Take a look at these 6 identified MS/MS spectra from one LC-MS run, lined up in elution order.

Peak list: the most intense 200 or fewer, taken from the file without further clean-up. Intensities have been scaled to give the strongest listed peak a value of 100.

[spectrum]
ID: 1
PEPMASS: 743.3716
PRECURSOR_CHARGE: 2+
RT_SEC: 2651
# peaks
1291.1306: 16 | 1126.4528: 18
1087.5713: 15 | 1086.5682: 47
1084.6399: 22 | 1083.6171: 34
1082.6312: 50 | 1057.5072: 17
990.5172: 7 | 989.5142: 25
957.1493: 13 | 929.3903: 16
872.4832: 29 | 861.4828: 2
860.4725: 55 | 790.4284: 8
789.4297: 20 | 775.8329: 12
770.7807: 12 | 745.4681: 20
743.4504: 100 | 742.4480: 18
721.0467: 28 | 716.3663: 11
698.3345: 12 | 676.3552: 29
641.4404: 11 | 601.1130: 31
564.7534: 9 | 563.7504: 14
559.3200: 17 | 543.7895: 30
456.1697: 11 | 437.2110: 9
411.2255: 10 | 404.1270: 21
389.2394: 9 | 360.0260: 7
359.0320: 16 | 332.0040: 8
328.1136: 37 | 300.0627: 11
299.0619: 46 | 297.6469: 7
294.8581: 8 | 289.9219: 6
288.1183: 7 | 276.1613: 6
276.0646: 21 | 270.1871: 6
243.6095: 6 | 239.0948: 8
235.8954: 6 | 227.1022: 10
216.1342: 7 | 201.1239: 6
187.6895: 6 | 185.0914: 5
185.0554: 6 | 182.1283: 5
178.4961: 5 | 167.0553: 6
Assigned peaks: 276.06 = b2, 404.13 = b3, 559.32 = y5, 872.48 = y8
Hits:
1. C[Carbamidomethyl]DQPIDVVANQVK (90%)
Theoretical neutral mass: 1484.7293 Da | Intensity explained: 8% | Residues whose order the peaks leave open: C1-D2, P4-I5, D6-V8, A9-K13

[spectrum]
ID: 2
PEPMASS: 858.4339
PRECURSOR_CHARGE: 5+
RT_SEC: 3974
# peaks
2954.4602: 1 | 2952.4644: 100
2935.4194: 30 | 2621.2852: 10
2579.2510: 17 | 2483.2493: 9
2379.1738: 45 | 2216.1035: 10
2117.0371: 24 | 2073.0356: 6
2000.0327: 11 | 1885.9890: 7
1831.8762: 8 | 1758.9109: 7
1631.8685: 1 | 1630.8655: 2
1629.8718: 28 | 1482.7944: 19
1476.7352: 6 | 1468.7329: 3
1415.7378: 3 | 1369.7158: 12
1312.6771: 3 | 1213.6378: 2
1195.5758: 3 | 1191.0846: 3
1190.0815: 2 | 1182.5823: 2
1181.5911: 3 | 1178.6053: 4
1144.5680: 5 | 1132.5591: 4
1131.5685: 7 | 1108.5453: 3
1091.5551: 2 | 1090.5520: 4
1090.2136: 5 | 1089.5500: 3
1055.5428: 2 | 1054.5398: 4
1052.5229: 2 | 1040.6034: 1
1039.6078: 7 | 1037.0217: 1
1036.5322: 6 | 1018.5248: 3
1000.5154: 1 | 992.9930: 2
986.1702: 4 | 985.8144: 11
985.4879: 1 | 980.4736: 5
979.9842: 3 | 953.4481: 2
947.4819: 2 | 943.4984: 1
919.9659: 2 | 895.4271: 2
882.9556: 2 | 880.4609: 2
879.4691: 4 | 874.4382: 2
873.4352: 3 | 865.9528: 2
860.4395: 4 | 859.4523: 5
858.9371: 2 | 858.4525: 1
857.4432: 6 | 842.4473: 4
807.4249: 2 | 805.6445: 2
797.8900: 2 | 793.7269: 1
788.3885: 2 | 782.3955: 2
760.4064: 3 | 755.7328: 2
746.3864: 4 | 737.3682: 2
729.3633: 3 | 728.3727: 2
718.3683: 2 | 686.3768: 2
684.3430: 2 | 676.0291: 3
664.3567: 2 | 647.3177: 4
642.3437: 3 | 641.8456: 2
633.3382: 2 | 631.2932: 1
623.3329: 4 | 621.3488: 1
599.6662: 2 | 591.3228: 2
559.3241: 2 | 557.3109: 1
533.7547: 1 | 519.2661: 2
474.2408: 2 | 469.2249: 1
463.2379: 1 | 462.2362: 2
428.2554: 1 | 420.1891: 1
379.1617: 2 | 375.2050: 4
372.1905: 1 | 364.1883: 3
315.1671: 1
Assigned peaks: 315.17 = int. SQV, 364.19 = int. LYS, 372.19 = int. SGQV, 375.21 = b3, 379.16 = int. YSQ, 420.19 = int. FSGQ, 462.24 = b4, 463.24 = b4 M+1, 469.22 = int. PAYH, 633.34 = y10-NH3(2+), 641.85 = y10(2+), 647.32 = b6, 728.37 = b7-H2O, 729.36 = b7-NH3, 746.39 = b7, 842.45 = b8-NH3, 879.47 = y14(2+), 943.50 = y15(2+), 1000.52 = y16(2+), 1089.55 = y27(3+), 1181.59 = y29(3+), 1369.72 = y11, 1415.74 = b13-H2O, 1476.74 = y24(2+), 1482.79 = y12, 1629.87 = y13, 1630.87 = y13 M+1, 1631.87 = y13 M+2, 1885.99 = y15, 2000.03 = y16, 2952.46 = y24
Hits:
1. NLFSGQVLYSQVPAYHENQINQQFLSPNWQNRKPSR (90%)
Theoretical neutral mass: 4287.1362 Da | Intensity explained: 40% | Residues whose order the peaks leave open: N1-F3, G5-Q6, L8-Y9, S10-V12, P13-I20, P27-R36

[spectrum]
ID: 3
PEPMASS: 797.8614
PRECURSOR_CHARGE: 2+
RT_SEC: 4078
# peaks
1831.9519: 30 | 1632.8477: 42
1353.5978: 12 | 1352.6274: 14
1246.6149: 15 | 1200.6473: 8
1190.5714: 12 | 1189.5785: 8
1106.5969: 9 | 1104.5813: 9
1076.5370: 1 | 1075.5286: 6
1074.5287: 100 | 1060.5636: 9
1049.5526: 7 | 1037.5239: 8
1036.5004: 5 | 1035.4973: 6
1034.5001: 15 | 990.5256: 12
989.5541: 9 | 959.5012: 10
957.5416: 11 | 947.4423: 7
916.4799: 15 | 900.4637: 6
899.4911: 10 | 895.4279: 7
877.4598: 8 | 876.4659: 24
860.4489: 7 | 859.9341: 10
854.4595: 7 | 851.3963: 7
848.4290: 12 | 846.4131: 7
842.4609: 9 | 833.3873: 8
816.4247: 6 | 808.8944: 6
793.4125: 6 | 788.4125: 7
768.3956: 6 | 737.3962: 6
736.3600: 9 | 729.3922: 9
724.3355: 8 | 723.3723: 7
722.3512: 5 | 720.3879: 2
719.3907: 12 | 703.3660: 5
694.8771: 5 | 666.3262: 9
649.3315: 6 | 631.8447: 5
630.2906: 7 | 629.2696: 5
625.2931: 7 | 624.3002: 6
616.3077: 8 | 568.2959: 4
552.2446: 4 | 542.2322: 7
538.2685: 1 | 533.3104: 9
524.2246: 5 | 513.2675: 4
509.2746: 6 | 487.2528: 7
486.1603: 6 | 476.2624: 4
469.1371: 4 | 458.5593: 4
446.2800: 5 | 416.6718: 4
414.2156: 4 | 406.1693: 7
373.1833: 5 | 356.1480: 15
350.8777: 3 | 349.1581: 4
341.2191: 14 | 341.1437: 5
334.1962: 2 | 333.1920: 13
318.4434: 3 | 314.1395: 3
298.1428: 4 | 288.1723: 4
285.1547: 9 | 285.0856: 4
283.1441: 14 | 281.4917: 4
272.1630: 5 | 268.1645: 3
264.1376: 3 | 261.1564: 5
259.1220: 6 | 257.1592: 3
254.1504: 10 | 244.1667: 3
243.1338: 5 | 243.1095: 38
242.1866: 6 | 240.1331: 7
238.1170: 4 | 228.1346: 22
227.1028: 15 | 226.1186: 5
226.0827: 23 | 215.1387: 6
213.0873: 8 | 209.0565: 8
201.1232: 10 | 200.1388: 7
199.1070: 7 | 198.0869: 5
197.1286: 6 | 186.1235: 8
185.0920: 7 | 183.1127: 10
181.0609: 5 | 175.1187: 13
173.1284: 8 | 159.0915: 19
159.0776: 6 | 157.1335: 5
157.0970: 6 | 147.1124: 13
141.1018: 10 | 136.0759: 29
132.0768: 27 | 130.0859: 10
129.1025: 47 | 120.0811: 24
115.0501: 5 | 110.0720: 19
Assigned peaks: 129.10 = y1-H2O, 130.09 = y1-NH3, 136.08 = imm(Y), 147.11 = y1, 159.09 = imm(W), 226.08 = b2-NH3, 243.11 = b2, 333.19 = y2, 334.20 = y2 M+1, 356.15 = int. PEE, 406.17 = b3, 446.28 = y3, 533.31 = y4, 719.39 = y5, 720.39 = y5 M+1, 848.43 = y6, 1074.53 = y8, 1075.53 = y8 M+1, 1076.54 = y8 M+2, 1189.58 = y9, 1190.57 = y9 M+1, 1352.63 = y10
Hits:
1. NQYDPEEWSLWK (99%)
Theoretical neutral mass: 1593.7100 Da | Intensity explained: 30% | Residues whose order the peaks leave open: N1-Q2, P5-E6

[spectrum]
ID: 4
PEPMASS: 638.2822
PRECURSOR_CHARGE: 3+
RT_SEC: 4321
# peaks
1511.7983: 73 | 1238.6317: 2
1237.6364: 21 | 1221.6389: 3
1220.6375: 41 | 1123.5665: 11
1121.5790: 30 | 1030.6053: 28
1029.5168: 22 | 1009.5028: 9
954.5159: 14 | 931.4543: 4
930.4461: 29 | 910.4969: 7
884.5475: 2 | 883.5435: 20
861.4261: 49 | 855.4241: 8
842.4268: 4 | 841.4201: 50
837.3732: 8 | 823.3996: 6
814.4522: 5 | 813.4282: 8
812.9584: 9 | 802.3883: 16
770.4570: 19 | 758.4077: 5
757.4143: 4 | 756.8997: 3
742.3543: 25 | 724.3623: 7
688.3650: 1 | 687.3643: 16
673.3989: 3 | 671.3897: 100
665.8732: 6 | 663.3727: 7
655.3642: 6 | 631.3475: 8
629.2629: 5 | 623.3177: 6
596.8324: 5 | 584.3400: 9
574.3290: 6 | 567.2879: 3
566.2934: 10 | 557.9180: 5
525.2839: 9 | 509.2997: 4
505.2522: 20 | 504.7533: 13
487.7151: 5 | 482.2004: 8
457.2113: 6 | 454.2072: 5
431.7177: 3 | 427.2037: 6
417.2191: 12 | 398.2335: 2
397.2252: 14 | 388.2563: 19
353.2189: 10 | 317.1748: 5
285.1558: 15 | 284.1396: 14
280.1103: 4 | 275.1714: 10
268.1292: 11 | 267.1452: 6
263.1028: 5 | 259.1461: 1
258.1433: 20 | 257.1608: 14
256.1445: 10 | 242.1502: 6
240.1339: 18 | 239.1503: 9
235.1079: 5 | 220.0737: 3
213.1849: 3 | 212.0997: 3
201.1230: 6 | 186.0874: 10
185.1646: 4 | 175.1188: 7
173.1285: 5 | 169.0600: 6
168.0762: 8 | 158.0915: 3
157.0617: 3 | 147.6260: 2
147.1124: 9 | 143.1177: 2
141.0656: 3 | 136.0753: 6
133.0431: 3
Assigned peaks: 133.04 = a1, 158.09 = y1-NH3, 175.12 = y1, 220.07 = a2, 427.20 = y3, 457.21 = y7-NH3(2+), 687.36 = y5, 688.37 = y5 M+1, 802.39 = y6, 930.45 = y7, 931.45 = y7 M+1, 1029.52 = y8
Hits:
1. C[Carbamidomethyl]SEC[Carbamidomethyl]FSIVQDFLHDR (90%)
Theoretical neutral mass: 1911.8244 Da | Intensity explained: 10% | Residues whose order the peaks leave open: C1-I7, F11-L12, H13-D14
Likely co-fragmented peptide: QGVIGEGTHFLVPWLQK (3+, m/z 637.02): 147.11 = y1, 186.09 = b2, 275.17 = y2, 285.16 = b3, 388.26 = y3, 671.39 = y5, 770.46 = y6, 883.54 = y7, 1511.80 = y13

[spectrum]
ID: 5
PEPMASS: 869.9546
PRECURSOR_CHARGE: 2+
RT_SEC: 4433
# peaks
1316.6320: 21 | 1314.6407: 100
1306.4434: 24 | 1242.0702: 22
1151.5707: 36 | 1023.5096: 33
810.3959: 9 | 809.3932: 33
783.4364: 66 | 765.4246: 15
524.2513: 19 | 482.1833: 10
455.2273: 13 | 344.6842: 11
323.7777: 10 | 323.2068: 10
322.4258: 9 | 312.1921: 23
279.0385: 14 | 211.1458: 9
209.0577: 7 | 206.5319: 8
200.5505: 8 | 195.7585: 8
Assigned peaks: 211.15 = b2, 312.19 = b3, 524.25 = y4, 809.39 = y7, 810.40 = y7 M+1, 1023.51 = y9, 1151.57 = y10, 1314.64 = y11
Hits:
1. LPTIYQTLGLDYGER (99%)
Theoretical neutral mass: 1737.8938 Da | Intensity explained: 51% | Residues whose order the peaks leave open: L1-P2, T7-L8, G9-D11, Y12-R15

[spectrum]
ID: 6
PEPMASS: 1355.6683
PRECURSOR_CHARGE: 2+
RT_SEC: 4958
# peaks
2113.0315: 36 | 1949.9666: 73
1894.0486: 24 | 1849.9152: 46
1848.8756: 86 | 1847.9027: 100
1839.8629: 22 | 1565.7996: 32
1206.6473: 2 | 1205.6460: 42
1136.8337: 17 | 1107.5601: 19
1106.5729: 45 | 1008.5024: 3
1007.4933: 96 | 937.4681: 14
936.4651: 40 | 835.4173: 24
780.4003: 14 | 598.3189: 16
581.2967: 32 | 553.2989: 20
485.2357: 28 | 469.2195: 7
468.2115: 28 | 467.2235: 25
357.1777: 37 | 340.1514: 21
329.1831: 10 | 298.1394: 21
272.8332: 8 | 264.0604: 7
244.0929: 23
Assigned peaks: 244.09 = int. DQ, 329.18 = a3, 340.15 = b3-NH3, 357.18 = b3, 467.22 = b4-H2O, 468.21 = b4-NH3, 469.22 = b4-NH3 M+1, 485.24 = b4, 581.30 = b5-NH3, 598.32 = b5, 835.42 = y8, 936.47 = y9, 937.47 = y9 M+1, 1007.49 = y10, 1008.50 = y10 M+1, 1106.57 = y11, 1205.65 = y12, 1206.65 = y12 M+1, 1949.97 = y18, 2113.03 = y19
Hits:
1. QIDQIYTPWSSWVVATSSDSLQAK (90%)
Theoretical neutral mass: 2709.3286 Da | Intensity explained: 59% | Residues whose order the peaks leave open: Q1-D3, T7-W12, S17-K24

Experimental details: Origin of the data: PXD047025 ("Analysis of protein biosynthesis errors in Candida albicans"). Sampled organism(s): Candida albicans. The study develops mass spectrometry and bioinformatics pipelines to detect low-level amino acid misincorporation across the Candida albicans proteome. It compares a wild-type strain with an engineered strain that misincorporates leucine at high levels at CUG codons. Each lysate was split into 8 gel fractions, and the fractions were reinjected using exclusion lists. Peptides were generated by digestion with trypsin. Instrument for these spectra: Q Exactive.